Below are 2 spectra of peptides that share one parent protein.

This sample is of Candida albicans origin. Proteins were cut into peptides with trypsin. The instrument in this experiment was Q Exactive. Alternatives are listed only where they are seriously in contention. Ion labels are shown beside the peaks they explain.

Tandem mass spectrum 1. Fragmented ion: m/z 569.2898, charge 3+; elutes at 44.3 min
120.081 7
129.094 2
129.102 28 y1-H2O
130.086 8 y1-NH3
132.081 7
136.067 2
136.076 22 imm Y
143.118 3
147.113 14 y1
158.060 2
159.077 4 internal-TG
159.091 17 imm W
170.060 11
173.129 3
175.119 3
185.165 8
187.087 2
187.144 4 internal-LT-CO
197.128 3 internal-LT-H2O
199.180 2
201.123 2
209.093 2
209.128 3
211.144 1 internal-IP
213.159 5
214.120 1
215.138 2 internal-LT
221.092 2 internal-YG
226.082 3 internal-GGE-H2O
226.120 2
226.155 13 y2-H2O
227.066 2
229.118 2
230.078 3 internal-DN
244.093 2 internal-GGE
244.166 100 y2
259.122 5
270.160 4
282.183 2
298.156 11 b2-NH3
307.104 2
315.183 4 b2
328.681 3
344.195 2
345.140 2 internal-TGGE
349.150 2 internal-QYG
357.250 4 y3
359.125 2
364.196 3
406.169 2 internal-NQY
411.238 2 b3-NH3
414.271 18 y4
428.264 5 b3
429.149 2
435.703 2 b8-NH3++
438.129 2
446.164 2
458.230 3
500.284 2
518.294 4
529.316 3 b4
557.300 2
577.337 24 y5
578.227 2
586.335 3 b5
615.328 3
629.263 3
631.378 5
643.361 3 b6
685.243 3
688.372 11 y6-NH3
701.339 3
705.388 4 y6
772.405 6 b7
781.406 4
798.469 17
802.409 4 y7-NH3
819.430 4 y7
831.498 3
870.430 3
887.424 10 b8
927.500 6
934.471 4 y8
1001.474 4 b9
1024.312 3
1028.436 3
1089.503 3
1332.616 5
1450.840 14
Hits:
* WKLTGGEDNQYGIPK	0.99

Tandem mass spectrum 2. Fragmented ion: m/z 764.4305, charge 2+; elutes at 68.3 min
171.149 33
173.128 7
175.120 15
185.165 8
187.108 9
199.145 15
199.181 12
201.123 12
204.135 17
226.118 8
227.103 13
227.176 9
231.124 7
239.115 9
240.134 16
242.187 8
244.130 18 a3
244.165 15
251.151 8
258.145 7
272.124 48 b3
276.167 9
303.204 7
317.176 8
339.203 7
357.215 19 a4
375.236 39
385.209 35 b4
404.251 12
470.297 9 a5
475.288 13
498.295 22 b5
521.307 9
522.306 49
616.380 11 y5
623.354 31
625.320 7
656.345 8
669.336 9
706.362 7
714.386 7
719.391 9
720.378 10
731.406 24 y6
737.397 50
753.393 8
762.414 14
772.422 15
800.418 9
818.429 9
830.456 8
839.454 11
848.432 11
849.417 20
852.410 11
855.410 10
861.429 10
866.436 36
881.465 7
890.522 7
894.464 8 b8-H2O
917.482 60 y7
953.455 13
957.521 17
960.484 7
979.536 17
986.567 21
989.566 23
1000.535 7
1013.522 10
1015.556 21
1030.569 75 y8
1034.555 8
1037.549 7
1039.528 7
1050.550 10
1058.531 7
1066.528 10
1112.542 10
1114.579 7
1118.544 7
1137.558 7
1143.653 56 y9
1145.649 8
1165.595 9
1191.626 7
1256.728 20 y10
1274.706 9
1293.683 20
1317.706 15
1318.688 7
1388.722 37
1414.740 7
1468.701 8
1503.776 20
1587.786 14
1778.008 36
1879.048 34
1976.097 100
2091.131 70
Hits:
* DGVIILWDLNKNK	0.99

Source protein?
Small ribosomal subunit protein RACK1 (ASC1, P83774).

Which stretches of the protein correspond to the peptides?
WKLTGGEDNQYGIPK (45-59), DGVIILWDLNKNK (214-226).

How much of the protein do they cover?
28 of its 317 residues (9%).